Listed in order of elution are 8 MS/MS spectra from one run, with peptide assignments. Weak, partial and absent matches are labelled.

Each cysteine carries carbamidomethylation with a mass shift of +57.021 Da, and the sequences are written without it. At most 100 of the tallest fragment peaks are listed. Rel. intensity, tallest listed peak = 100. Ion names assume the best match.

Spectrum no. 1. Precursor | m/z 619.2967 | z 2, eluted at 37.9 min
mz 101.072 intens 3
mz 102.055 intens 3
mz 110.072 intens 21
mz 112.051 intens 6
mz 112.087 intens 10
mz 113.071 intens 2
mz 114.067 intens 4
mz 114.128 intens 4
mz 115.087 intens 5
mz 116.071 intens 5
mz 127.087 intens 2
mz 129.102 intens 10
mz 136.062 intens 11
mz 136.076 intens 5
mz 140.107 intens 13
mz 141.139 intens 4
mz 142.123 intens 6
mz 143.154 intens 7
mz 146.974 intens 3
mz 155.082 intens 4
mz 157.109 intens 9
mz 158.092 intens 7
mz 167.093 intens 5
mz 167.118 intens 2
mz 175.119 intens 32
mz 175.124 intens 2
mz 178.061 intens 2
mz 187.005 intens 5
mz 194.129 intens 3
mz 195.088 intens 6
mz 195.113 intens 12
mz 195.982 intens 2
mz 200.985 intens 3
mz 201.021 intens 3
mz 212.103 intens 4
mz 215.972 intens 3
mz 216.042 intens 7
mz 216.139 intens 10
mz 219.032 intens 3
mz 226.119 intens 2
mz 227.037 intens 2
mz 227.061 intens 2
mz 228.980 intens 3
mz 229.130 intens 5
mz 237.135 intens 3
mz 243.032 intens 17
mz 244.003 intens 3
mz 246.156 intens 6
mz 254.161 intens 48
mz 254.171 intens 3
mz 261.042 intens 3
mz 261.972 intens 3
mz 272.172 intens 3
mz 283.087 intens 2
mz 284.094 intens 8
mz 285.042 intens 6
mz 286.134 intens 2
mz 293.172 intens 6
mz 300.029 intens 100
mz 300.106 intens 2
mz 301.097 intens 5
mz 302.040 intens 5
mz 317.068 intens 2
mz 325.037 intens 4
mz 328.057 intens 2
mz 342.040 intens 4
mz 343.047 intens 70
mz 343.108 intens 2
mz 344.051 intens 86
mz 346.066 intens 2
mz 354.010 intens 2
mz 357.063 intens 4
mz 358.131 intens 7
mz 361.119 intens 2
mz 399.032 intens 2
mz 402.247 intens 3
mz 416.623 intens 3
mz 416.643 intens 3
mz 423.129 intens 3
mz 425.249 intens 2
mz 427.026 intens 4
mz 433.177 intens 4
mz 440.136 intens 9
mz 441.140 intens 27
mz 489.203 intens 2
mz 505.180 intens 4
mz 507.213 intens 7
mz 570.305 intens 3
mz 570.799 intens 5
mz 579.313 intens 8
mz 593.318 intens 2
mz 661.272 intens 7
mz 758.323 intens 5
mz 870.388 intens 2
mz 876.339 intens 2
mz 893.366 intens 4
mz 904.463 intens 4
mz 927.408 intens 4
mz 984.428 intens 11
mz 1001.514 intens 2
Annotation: 254.161 [b2], 175.119 [y1], 984.428 [y9], 112.087 [imm. R-NH3], 157.109 [y1-H2O], 158.092 [y1-NH3], 216.042 [imm. Y(ph)], 246.156 [y2], 293.172 [b3-H2O], 136.076 [imm. Y], 229.130 [y2-NH3], 927.408 [y8], 893.366 [b8], 570.305 [precursor-H3PO4++], 237.135 [b2-NH3], 101.072 [imm. Q], 402.247 [y4], 870.388 [y7], 593.318 [b6], 876.339 [b8-NH3]
ID: RPGGPQY[Phospho]GVAR (firm, 98%)

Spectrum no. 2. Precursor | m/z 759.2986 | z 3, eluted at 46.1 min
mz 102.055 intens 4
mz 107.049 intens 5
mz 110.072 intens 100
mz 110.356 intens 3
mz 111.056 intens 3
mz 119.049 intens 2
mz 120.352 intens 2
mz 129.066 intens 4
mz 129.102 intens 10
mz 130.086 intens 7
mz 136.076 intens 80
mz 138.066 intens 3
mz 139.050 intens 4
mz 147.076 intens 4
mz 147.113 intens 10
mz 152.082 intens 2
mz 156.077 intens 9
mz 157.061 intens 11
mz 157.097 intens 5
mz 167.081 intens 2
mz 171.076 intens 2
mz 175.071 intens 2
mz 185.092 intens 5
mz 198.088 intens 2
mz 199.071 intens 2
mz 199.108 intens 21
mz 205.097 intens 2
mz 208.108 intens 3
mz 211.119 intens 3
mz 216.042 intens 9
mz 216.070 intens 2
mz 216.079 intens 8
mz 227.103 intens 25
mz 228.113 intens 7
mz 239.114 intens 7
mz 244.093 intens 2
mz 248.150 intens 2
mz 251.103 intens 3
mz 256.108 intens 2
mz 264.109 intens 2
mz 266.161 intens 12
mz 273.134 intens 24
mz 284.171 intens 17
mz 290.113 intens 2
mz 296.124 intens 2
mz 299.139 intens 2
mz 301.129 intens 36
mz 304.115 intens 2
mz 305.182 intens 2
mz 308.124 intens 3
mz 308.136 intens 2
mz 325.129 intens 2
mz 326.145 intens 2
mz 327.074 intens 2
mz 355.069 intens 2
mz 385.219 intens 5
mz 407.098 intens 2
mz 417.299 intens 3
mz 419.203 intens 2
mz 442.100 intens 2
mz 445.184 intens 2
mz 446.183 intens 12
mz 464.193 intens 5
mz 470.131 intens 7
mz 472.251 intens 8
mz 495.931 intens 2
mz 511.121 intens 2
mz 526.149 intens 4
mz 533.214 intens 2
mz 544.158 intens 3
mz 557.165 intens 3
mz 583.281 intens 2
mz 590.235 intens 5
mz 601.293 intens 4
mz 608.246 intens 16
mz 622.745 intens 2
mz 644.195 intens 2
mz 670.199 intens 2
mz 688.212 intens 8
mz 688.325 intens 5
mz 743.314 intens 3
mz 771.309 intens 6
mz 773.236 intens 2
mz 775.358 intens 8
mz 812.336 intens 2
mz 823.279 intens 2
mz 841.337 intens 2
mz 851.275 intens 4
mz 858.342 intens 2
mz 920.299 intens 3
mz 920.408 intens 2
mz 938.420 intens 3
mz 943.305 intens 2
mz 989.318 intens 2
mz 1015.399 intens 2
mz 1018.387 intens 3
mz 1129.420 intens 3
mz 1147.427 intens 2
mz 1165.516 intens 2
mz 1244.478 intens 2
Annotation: 110.072 [imm. H], 136.076 [imm. Y], 301.129 [b2], 227.103 [int PE], 273.134 [a2], 199.108 [int PE-CO], 284.171 [y2], 608.246 [b5], 266.161 [y2-H2O], 446.183 [b3-H2O], 157.061 [int SS-H2O], 129.102 [y1-H2O], 147.113 [y1], 216.042 [imm. Y(ph)], 472.251 [y4], 775.358 [y7], 239.114 [int TH], 130.086 [y1-NH3], 228.113 [y4-NH3++], 470.131 [int PEY[Phospho]], 771.309 [b6], 688.325 [y6], 185.092 [int SP], 590.235 [b5-H2O], 157.097 [int SP-CO], 385.219 [y3], 464.193 [b3], 102.055 [imm. E], 601.293 [y5], 147.076 [int SS-CO], 743.314 [a6], 211.119 [int TH-CO], 251.103 [int YS], 1129.420 [y9-H2O], 308.124 [int YSG], 1018.387 [y8], 557.165 [int SPEY[Phospho]], 622.745 [y10++], 644.195 [int PEY[Phospho]SS], 175.071 [int SS], 533.214 [b4-H2O], 583.281 [y5-H2O], 1244.478 [y10], 167.081 [int SP-H2O], 858.342 [b7], 290.113 [int YSG-H2O], 1147.427 [y9], 304.115 [int SSE], 308.136 [int STH-H2O], 773.236 [int PEY[Phospho]SSE], 326.145 [int STH]
ID: HYYSGYSSSPEY[Phospho]SSESTHK (firm, 98%)

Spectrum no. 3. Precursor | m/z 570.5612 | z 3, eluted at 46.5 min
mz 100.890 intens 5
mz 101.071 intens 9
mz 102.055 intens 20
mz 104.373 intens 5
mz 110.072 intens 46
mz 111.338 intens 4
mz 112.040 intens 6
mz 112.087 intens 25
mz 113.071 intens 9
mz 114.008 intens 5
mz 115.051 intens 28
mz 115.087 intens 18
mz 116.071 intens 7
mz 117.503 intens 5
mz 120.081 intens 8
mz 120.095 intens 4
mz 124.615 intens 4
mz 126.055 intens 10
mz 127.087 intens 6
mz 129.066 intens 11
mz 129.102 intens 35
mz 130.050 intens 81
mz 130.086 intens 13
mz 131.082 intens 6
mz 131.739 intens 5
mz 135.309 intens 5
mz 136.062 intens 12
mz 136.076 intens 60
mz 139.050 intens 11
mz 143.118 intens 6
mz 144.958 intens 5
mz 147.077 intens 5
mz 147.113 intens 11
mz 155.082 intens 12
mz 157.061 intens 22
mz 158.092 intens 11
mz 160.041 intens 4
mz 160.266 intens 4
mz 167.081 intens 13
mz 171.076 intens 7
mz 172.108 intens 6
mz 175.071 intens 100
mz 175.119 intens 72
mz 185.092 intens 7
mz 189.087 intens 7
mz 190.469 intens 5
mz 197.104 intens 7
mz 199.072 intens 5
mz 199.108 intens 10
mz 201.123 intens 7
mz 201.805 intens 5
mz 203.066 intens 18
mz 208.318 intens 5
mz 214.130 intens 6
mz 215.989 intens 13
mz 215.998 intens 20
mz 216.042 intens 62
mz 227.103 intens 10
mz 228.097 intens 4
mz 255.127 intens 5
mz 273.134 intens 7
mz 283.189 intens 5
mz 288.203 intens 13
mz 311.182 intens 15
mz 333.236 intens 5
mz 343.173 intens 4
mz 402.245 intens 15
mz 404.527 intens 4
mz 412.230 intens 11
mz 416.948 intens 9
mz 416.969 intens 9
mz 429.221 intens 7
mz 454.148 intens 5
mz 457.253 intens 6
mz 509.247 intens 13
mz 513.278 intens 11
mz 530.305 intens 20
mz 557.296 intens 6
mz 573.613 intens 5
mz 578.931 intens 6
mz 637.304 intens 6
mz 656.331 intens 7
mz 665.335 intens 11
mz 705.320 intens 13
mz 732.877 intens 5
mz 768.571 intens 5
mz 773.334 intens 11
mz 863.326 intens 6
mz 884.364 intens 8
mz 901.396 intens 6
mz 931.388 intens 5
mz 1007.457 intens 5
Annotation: 175.071 [a2], 175.119 [y1], 216.042 [imm. Y(ph)], 136.076 [imm. Y], 112.087 [imm. R-NH3], 530.305 [y4], 102.055 [imm. E], 203.066 [b2], 402.245 [y3], 311.182 [int PGR], 288.203 [y2], 705.320 [y11-H3PO4++], 513.278 [y4-NH3], 773.334 [y5], 158.092 [y1-NH3], 101.071 [imm. Q], 884.364 [y6-NH3], 901.396 [y6], 343.173 [int GRE]
ID: DSPGRES[Phospho]QY[Phospho]QNLR (firm, 98%)

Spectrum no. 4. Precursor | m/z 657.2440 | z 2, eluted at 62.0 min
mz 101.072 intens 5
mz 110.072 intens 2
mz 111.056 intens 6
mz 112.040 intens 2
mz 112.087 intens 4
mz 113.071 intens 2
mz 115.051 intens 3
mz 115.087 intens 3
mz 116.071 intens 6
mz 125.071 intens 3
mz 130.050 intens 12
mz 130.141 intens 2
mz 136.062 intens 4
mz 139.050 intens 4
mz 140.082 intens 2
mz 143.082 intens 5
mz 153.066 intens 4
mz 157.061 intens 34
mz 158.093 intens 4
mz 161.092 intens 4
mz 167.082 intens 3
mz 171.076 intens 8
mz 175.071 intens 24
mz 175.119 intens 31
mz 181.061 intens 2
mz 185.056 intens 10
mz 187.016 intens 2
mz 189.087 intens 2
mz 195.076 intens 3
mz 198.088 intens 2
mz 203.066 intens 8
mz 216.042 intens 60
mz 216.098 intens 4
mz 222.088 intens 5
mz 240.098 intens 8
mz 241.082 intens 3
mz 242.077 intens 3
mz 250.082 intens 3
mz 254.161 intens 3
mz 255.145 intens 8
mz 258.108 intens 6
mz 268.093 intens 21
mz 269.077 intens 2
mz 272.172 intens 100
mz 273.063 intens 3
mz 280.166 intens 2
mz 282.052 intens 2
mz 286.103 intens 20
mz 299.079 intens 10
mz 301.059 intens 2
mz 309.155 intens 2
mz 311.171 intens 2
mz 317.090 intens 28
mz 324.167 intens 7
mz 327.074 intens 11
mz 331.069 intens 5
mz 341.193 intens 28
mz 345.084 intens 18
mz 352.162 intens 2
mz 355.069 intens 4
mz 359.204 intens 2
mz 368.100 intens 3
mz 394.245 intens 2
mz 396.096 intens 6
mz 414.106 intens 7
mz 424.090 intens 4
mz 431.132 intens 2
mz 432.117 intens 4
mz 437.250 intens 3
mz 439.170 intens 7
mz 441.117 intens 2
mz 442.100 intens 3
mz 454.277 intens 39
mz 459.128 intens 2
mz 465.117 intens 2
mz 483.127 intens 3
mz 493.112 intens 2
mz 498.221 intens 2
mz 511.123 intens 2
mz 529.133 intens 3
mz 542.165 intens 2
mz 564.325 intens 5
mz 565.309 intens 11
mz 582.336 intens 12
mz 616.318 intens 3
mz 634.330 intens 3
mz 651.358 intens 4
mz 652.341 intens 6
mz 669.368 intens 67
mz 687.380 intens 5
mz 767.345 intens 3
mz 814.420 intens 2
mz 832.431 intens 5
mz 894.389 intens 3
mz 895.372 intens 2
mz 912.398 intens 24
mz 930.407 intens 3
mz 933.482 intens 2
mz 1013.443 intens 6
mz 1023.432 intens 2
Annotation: 272.172 [y2], 669.368 [y6-H3PO4], 454.277 [y4-H3PO4], 175.119 [y1], 341.193 [y3-H3PO4], 317.090 [int T[Phospho]Y-CO], 912.398 [y7-H2O], 175.071 [a2], 286.103 [b3-H3PO4], 345.084 [int T[Phospho]Y], 582.336 [y5-H3PO4], 327.074 [int T[Phospho]Y-H2O], 185.056 [b2-H2O], 255.145 [y2-NH3], 203.066 [b2], 414.106 [int ST[Phospho]Y-H2O], 439.170 [y3], 1013.443 [y8-H3PO4], 101.072 [imm. Q], 832.431 [y7-H3PO4], 112.087 [imm. R-NH3], 432.117 [int ST[Phospho]Y], 216.098 [int SQ], 158.093 [y1-NH3], 767.345 [y6], 254.161 [y2-H2O], 930.407 [y7], 529.133 [b4-H2O], 198.088 [int SQ-H2O]
ID: DST[Phospho]YSQLS[Phospho]PR (fair, 65%); DS[Phospho]TYSQLS[Phospho]PR (speculative, 30%)
The site of the modification is ambiguous.

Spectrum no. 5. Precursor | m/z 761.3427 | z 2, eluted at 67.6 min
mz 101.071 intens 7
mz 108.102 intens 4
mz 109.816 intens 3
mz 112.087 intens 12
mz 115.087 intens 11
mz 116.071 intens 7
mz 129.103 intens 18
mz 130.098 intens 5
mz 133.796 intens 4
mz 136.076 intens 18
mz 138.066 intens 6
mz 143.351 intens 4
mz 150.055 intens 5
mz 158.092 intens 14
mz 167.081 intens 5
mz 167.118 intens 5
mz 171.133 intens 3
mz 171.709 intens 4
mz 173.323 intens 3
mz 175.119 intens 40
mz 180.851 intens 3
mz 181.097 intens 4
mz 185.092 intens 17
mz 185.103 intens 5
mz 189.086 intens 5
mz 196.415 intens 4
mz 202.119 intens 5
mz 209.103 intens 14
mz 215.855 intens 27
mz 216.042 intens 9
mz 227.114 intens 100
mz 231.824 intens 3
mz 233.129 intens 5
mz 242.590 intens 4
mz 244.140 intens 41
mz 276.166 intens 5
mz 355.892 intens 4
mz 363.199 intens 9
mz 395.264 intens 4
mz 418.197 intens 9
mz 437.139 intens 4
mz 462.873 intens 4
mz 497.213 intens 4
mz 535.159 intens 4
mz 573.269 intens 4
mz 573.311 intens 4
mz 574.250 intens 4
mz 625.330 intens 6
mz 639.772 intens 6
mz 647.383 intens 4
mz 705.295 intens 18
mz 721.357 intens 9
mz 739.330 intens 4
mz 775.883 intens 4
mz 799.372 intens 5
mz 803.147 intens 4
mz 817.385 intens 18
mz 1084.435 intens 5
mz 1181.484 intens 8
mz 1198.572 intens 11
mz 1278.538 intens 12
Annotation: 227.114 [b2-NH3], 244.140 [b2], 175.119 [y1], 705.295 [y5], 136.076 [imm. Y], 817.385 [b7], 158.092 [y1-NH3], 1278.538 [y10], 112.087 [imm. R-NH3], 216.042 [imm. Y(ph)], 363.199 [y3], 1181.484 [y9], 639.772 [y10++], 1084.435 [y8], 189.086 [int ST], 276.166 [y2], 799.372 [b7-H2O], 574.250 [int PPYTD]
ID: SRPPYTDY[Phospho]VSTR (firm, 99%)

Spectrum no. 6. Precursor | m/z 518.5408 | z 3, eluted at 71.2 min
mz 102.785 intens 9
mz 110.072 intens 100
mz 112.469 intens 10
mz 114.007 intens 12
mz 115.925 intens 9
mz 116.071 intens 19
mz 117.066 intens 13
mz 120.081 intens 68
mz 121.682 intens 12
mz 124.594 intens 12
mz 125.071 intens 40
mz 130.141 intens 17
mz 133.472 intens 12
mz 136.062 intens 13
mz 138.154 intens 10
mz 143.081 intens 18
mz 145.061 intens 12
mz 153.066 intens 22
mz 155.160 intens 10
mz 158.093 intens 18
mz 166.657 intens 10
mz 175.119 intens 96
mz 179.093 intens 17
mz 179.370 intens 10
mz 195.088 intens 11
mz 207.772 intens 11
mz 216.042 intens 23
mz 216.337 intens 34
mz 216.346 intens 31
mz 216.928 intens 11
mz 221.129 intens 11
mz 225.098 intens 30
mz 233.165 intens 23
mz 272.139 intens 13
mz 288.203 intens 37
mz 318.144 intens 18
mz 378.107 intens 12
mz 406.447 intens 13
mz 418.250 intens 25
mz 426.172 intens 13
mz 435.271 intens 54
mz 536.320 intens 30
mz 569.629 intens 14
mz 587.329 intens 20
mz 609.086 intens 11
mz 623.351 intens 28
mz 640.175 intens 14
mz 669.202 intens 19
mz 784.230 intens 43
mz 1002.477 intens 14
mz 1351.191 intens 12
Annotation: 110.072 [imm. H], 175.119 [y1], 120.081 [imm. F], 435.271 [y3], 784.230 [b7], 288.203 [y2], 536.320 [y4], 225.098 [int SH], 623.351 [y5], 216.042 [imm. Y(ph)], 669.202 [b6], 158.093 [y1-NH3], 117.066 [a2], 426.172 [b5], 145.061 [b2], 195.088 [int HG]
ID: SGSHGY[Phospho]DM[Oxidation]STFIR (good, 95%)

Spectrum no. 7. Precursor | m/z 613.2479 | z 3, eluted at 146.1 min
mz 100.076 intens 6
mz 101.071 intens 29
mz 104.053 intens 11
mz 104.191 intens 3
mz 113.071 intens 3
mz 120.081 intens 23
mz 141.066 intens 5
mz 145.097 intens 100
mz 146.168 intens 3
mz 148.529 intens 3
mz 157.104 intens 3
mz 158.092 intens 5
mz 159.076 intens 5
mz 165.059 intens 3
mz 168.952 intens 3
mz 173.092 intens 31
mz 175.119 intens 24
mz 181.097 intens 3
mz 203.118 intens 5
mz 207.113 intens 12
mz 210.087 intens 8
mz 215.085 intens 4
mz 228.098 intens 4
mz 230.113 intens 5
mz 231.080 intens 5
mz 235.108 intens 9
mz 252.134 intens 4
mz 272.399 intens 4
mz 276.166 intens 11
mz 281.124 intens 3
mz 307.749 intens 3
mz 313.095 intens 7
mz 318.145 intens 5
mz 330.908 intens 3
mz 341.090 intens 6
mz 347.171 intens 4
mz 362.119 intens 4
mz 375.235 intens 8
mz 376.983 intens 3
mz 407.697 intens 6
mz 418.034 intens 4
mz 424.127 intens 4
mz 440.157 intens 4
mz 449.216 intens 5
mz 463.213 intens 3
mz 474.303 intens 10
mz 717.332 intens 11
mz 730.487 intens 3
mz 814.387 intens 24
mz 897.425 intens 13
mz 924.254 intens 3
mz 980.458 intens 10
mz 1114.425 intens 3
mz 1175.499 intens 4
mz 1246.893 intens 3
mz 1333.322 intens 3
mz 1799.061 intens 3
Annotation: 145.097 [a2], 173.092 [b2], 175.119 [y1], 814.387 [y6], 120.081 [imm. F], 897.425 [y7-H3PO4], 207.113 [int SF-CO], 276.166 [y2], 717.332 [y5], 104.053 [imm. M], 474.303 [y4], 235.108 [int SF], 375.235 [y3], 313.095 [int PY[Phospho]-CO], 407.697 [y6++], 341.090 [int PY[Phospho]], 230.113 [b3], 159.076 [int GT], 158.092 [y1-NH3], 449.216 [y7-H3PO4++], 141.066 [int GT-H2O], 440.157 [int PY[Phospho]V], 1175.499 [y9-H3PO4]
ID: TAGTSFM[Oxidation]MT[Phospho]PY[Phospho]VVTR (firm, 99%)

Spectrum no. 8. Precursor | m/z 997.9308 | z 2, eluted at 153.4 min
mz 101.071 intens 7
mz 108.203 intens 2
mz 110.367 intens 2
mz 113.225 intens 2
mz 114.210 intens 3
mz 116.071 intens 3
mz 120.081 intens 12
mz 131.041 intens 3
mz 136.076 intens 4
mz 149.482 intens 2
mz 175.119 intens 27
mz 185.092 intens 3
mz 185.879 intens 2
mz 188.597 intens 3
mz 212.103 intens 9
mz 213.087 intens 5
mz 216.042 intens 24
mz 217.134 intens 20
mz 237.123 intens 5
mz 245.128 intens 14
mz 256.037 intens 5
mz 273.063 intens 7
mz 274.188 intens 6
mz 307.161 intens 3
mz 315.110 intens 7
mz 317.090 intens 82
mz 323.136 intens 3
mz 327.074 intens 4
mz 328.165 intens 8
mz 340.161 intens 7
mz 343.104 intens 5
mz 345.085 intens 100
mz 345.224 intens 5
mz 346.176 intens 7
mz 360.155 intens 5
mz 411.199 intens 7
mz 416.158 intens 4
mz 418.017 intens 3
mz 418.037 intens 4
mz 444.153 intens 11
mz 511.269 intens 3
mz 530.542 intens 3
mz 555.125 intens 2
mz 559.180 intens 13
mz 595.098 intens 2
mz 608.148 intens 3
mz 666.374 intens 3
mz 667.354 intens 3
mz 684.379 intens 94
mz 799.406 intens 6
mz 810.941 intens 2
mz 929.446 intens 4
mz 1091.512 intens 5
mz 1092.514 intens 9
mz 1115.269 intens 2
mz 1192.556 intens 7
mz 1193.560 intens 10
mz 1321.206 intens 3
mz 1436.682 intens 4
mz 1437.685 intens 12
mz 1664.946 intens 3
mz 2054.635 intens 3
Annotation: 345.085 [b2], 684.379 [y6], 317.090 [a2], 175.119 [y1], 216.042 [imm. Y(ph)], 217.134 [int PF-CO], 245.128 [int PF], 559.180 [b4], 120.081 [imm. F], 444.153 [b3], 1193.560 [y10 13C], 212.103 [int PN], 328.165 [int PFT-H2O], 1192.556 [y10], 101.071 [imm. Q], 346.176 [int PFT], 340.161 [int PNQ], 315.110 [int Y[Phospho]V-CO], 411.199 [int PNQA], 799.406 [y7], 274.188 [y2], 213.087 [int DP], 1091.512 [y9], 360.155 [int DPF], 343.104 [int Y[Phospho]V], 345.224 [y3], 136.076 [imm. Y], 327.074 [b2-H2O], 416.158 [a3], 1436.682 [y12], 185.092 [int DP-CO], 667.354 [y6-NH3]
ID: TY[Phospho]VDPFTYEDPNQAVR (firm, 98%)

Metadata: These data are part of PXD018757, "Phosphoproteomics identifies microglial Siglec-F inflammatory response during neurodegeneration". Organism of origin: Mus musculus. Sample conditions: method: TMT labelled, phosphopeptide enrichment, LC-MS/MS; extract: phosphotyrosine enrichment. Enzymatic digestion was performed using trypsin. Ions fragmented via HCD.